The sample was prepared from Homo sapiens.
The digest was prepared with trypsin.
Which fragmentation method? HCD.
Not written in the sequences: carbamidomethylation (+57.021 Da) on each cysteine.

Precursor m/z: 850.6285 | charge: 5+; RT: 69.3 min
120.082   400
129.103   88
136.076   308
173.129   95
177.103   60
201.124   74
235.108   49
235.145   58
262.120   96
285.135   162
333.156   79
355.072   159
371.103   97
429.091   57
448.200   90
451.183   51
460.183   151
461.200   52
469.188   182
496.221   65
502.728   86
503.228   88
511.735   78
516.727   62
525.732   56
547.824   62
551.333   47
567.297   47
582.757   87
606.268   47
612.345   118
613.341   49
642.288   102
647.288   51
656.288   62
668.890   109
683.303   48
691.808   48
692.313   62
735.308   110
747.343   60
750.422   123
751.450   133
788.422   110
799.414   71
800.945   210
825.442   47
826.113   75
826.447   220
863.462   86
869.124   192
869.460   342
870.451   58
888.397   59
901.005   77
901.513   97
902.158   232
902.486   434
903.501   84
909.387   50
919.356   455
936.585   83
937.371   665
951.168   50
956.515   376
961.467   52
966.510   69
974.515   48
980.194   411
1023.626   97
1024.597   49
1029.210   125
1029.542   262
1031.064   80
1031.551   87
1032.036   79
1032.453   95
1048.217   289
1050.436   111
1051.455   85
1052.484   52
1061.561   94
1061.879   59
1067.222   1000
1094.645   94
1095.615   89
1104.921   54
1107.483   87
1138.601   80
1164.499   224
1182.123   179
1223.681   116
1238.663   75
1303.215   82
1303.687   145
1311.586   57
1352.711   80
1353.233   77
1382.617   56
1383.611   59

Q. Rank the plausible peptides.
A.
1. FHYGTEDSLGGFAYVEISSKEMTVTYIEASGKSLFKTR	99%

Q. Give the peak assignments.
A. {"120.08": "immonium F", "136.08": "immonium Y", "173.13": "int. SL-CO", "201.12": "int. SL", "235.11": "int. AY", "262.12": "int. GGF", "285.14": "b2", "333.16": "int. GGFA", "448.20": "b3", "451.18": "int. YGTE", "460.18": "b8-H2O++", "469.19": "b8++", "516.73": "b9-H2O++", "525.73": "b9++", "547.82": "y10++", "551.33": "y4", "582.76": "b11++", "606.27": "b5", "612.35": "y11++", "647.29": "b12-H2O++", "656.29": "b12++", "668.89": "y12++", "691.81": "b13++", "692.31": "b13++ M+1", "735.31": "b6", "750.42": "y13++", "751.45": "y6", "788.42": "y21+++", "800.95": "y14++", "826.11": "y22+++", "869.12": "y23+++", "869.46": "y23+++ M+1", "901.01": "y16++", "901.51": "y16++ M+1", "902.16": "y24+++", "902.49": "y24+++ M+1", "919.36": "b8-H2O", "936.59": "y8", "937.37": "b8", "956.52": "y25+++", "966.51": "y17++", "980.19": "y26+++", "1029.21": "y27+++", "1029.54": "y27+++ M+1", "1031.06": "y18++", "1032.45": "b9-H2O", "1048.22": "y28+++", "1050.44": "b9", "1052.48": "b28+++", "1067.22": "y29+++", "1094.65": "y10", "1104.92": "y30+++", "1107.48": "b10", "1138.60": "y20++", "1164.50": "b11", "1182.12": "y21++", "1223.68": "y11", "1238.66": "y22++", "1311.59": "b12", "1352.71": "y24++", "1382.62": "b13", "1383.61": "b13 M+1"}

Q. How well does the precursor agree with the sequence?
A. theoretical_mz=850.6218; error=+7.9 ppm.

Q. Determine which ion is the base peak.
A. The signal at m/z 1067.222 is annotated y29+++: the last 29 residues (GGFAYVEISSKEMTVTYIEASGKSLFKTR), charge 3+.

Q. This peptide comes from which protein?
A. Tartrate-resistant acid phosphatase type 5 (ACP5, P13686), residues 281 to 318.